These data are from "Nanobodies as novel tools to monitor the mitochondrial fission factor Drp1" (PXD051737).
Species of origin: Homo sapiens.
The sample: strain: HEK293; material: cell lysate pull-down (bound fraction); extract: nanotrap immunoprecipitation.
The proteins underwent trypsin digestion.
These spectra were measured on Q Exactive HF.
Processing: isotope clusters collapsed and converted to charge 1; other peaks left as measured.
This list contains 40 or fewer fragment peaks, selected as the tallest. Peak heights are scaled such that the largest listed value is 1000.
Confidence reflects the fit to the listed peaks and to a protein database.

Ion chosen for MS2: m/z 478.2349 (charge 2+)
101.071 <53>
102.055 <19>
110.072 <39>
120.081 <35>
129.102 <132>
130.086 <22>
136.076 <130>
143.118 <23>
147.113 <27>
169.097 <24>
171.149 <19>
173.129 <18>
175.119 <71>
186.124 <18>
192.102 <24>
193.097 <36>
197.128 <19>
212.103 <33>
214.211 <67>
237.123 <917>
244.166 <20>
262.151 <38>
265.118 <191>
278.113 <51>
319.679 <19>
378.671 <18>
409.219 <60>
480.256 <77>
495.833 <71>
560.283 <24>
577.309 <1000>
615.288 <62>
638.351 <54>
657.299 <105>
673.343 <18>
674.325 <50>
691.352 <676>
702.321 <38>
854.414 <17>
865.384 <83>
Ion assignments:
y5: 577.309
a2: 237.123
y6: 691.352
b2: 265.118
immonium Y: 136.076
y4: 480.256
y1: 175.119
y3: 409.219
int YN: 278.113
y6-NH3: 674.325
y2: 262.151
immonium F: 120.081
int NP: 212.103
int PA: 169.097
y5-NH3: 560.283
y6-H2O: 673.343
y7: 854.414
Putative peptide: TYNPAFSR (confident, 99%)
Modifications: none
Theoretical neutral mass: 954.4559 Da
Precursor mass error: -0.7 ppm
Intensity explained: 78%
Bonds covered: 7 of 7
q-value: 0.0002
Precursor neutral mass: 954.455 Da
Order not fixed by the main ion series: none